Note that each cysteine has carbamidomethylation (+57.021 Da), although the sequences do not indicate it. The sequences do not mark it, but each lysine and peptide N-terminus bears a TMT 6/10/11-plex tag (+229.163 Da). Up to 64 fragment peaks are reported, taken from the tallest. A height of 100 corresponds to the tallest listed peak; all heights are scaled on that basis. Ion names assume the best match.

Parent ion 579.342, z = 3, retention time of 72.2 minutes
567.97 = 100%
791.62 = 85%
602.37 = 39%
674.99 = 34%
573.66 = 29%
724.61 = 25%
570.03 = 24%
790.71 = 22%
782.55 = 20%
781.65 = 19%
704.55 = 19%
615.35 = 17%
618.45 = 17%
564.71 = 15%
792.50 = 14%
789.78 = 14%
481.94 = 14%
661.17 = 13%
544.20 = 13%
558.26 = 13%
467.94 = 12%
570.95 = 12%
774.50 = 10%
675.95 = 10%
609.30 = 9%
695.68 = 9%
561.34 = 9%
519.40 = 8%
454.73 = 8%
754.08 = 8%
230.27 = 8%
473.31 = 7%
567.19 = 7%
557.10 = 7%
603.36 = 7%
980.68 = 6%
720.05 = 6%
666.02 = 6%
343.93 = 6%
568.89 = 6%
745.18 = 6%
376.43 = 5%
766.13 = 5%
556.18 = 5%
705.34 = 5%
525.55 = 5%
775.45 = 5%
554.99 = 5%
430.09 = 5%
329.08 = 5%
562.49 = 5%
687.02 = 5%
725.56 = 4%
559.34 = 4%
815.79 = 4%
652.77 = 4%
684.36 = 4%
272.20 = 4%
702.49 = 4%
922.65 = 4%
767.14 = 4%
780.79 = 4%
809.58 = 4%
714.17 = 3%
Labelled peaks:
481.94  b4^2
567.97  b6^2
573.66  parent-H2O^3
602.37  y5
603.36  y5 M+1
609.30  b7-H2O^2
618.45  b7^2
674.99  b8^2
704.55  y10^2
724.61  b9^2
774.50  y7
775.45  y7 M+1
781.65  b10^2
First choice: VKFEGDTLVNR
Match probability: 99%
PTMs: only the fixed ones
Explained intensity: 40%
Bonds covered: 7 of 10
Source protein: Green fluorescent protein (GFP, P42212)
Position in protein: 112-122
Measured neutral mass: 1735.004 Da
Order not shown by the fragments: K2-E4, G5-D6

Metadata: Species sampled: Homo sapiens. Sample conditions: material: GFP-trap pulldown from cultured cells; treatment: GFP-trap pull-down; method: TMT 10plex, high-pH fractionated, SPS-MS3, Proteome Discoverer result file. Digested with trypsin. Fragmentation | CID. Low-resolution MS/MS; allow 0.5 m/z on fragment masses.